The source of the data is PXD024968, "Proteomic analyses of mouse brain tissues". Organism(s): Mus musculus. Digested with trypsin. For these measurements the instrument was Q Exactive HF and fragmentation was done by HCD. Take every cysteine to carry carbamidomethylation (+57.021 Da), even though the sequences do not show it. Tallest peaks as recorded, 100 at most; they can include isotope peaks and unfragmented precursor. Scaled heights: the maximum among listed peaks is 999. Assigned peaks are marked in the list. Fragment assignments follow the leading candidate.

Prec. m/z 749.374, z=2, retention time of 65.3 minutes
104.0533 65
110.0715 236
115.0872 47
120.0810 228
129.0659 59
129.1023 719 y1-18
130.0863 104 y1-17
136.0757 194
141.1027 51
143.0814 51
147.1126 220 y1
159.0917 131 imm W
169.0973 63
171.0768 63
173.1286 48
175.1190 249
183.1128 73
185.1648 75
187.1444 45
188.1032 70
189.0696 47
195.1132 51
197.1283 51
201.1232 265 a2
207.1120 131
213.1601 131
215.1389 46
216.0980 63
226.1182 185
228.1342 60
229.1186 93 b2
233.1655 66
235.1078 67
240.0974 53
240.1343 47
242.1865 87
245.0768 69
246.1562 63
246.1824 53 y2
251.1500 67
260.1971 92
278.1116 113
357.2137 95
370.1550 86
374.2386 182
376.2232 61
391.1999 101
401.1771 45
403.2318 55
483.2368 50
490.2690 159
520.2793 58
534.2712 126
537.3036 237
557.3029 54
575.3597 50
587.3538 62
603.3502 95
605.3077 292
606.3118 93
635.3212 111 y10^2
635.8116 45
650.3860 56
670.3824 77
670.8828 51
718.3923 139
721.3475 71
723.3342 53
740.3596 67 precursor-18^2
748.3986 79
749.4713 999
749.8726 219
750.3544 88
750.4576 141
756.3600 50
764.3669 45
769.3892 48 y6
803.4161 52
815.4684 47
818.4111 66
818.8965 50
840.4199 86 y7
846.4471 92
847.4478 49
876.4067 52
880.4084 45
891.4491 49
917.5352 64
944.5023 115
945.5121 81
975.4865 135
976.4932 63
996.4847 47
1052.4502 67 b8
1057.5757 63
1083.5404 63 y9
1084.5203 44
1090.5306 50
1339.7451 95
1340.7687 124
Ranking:
1) LDWDKAWDVTVK, carrying a sodium ion in place of a proton (+21.982 Da) at an undetermined site (low)
Observed mass: 1496.733 Da